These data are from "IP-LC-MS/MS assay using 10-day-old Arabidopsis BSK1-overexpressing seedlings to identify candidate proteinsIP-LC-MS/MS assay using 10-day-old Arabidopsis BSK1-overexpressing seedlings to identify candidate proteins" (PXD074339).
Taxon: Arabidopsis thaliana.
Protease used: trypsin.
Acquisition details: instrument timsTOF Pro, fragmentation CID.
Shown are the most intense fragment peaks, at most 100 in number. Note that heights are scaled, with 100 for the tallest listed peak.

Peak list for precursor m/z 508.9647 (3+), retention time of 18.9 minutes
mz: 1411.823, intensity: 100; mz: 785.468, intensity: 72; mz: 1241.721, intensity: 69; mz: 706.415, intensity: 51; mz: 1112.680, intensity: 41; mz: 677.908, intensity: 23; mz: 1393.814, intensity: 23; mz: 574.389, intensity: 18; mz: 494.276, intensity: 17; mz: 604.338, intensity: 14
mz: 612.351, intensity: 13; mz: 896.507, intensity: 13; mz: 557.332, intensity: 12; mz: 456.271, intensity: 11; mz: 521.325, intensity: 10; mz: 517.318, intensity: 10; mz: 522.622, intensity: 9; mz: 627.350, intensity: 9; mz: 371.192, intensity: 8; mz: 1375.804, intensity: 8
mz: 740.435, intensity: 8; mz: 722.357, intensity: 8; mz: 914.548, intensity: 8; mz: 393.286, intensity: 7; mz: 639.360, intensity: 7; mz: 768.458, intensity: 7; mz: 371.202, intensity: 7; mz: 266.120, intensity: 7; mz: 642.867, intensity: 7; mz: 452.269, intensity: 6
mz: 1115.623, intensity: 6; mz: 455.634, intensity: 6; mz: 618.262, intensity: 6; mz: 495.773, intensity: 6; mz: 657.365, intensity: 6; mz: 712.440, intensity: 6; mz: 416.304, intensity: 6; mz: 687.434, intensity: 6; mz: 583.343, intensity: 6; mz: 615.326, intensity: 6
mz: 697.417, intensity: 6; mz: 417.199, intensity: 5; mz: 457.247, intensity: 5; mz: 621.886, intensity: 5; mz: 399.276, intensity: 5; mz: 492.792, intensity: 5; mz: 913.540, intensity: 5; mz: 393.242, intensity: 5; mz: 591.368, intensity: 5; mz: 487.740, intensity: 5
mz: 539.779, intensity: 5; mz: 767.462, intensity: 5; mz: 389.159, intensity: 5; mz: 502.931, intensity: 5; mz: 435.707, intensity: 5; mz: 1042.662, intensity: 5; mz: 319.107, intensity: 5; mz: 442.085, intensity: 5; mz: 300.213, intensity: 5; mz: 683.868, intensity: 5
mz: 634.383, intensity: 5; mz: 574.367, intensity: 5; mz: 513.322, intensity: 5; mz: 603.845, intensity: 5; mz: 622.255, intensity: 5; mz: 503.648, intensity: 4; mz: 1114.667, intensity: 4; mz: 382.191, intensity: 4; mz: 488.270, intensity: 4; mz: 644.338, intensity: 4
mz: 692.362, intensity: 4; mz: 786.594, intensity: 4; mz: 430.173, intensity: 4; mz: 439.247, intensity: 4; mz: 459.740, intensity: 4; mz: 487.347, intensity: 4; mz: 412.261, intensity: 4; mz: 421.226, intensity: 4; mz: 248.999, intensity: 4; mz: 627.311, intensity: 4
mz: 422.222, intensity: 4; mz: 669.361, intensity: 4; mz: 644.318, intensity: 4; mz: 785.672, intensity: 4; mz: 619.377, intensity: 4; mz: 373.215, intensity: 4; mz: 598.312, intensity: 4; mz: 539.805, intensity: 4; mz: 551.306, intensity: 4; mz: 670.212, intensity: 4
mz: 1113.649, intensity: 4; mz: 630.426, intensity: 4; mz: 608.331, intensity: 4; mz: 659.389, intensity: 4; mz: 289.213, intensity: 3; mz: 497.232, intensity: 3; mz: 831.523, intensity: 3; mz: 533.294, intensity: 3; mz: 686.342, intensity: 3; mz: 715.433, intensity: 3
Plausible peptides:
#1 IGIEAKQPNSAIRK: high
Modified residues: none
Elemental formula: C66H117N21O20
Theoretical neutral mass: 1523.8784 Da
Share of listed intensity explained: 53%
Backbone bonds with an ion: 10 of 13
Assigned peaks: {"416.30": "y3", "487.35": "y4", "574.37": "y5", "785.47": "y7", "393.24": "y7(2+)", "913.54": "y8", "521.33": "y9(2+)", "1112.68": "y10", "1241.72": "y11", "677.91": "y12(2+)", "452.27": "y12(3+)", "1411.82": "y13", "706.42": "y13(2+)", "740.44": "b7", "399.28": "y3-NH3", "767.46": "y7-H2O", "768.46": "y7-NH3", "896.51": "y8-NH3", "612.35": "y11-H2O(2+)", "1393.81": "y13-H2O", "697.42": "y13-H2O(2+)", "712.44": "a7", "457.25": "EAKQ internal"}